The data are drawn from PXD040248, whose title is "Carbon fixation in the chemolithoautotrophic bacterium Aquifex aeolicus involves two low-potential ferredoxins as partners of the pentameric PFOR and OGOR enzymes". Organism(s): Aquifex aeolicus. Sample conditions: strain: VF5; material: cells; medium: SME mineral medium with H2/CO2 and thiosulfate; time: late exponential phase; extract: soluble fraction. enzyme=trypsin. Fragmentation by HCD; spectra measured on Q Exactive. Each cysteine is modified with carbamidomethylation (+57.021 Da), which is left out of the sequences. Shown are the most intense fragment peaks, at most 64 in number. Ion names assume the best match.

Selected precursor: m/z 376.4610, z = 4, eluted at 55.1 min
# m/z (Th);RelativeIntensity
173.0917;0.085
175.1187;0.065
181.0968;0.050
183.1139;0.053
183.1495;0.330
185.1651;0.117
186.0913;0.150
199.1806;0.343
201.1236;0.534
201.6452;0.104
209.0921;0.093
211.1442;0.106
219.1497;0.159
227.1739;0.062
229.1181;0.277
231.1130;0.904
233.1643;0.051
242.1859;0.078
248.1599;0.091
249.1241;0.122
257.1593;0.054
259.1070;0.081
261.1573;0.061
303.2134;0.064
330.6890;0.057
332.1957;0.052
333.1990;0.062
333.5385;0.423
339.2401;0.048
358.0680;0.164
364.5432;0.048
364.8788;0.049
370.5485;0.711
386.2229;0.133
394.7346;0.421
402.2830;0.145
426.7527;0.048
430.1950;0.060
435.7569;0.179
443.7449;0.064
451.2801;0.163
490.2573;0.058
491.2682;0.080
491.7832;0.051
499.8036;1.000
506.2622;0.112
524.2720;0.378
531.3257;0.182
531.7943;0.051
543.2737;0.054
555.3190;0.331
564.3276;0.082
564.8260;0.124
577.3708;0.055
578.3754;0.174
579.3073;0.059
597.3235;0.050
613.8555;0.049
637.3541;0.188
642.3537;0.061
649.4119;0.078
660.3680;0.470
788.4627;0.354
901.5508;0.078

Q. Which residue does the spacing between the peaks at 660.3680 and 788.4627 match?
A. The gap amounts to 128.0947; the matching residue is lysine (K) at residue mass 128.0950.

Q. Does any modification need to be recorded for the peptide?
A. Nope.

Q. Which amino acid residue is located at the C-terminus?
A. K (lysine).

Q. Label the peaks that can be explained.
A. 499.8036 = y8²⁺; 660.3680 = y5; 333.5385 = y8³⁺; 394.7346 = y6²⁺; 788.4627 = y6; 555.3190 = y9-H2O²⁺; 531.3257 = y4; 451.2801 = y7²⁺; 402.2830 = y3; 386.2229 = y6-NH3²⁺; 249.1241 = a2; 201.6452 = y3²⁺; 564.3276 = y9²⁺; 259.1070 = b2-H2O; 901.5508 = y7; 303.2134 = y2; 642.3537 = y5-H2O; 330.6890 = y5²⁺; 257.1593 = y4-H2O²⁺; 597.3235 = int PIKEE; 613.8555 = y10²⁺; 339.2401 = int PIK

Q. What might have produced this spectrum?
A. EFVEPIKEEVRK
Probability: 0.99
Competing matches: nothing close